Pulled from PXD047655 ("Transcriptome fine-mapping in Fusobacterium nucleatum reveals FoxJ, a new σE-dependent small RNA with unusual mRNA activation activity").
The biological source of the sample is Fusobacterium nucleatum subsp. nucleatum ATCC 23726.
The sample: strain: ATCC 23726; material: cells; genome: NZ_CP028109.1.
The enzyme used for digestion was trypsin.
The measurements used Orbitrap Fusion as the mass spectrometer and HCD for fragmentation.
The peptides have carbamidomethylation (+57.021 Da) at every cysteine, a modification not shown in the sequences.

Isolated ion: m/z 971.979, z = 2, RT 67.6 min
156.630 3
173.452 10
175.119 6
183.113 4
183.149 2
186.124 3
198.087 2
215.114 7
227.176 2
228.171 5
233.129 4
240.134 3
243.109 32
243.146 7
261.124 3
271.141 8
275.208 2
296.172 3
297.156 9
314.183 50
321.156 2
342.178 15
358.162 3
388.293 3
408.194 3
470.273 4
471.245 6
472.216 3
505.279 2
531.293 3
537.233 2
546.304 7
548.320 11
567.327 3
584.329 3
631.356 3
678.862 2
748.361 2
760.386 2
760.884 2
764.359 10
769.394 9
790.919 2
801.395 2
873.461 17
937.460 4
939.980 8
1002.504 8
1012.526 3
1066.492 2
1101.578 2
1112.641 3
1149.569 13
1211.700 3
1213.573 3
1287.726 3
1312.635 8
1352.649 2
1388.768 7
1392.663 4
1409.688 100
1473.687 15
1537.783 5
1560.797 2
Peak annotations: 175.119 -> y1 | 215.114 -> a4 | 243.109 -> b4 | 271.141 -> GGGV internal | 314.183 -> a5 | 321.156 -> y2-NH3 | 342.178 -> b5 | 408.194 -> PYF internal | 470.273 -> b6 | 531.293 -> y4-NH3 | 537.233 -> PYFE internal | 548.320 -> y4 | 567.327 -> b7 | 631.356 -> y5-CH4SO | 769.394 -> y13-CH4SO^2 | 801.395 -> y13^2 | 873.461 -> y8-CH4SO | 937.460 -> y8 | 939.980 -> parent-CH4SO^2 | 1002.504 -> y9-CH4SO | 1066.492 -> y9 | 1149.569 -> y10-CH4SO | 1213.573 -> y10 | 1312.635 -> y11-CH4SO | 1409.688 -> y12-CH4SO | 1473.687 -> y12 | 1537.783 -> y13-CH4SO
Best candidate: AGGGVKPYFEGGQM[Oxidation]PIYR
Certainty: 99%
Mods: oxidation on M14
Molecular formula: C88H131N23O25S
Bond coverage: 9 of 17
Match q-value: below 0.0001
Protein match: Large ribosomal subunit protein uL15 (rplO, Q8RIH5)
Location: 41-58
Protein's organism: Fusobacterium nucleatum
Measured neutral mass: 1941.943 Da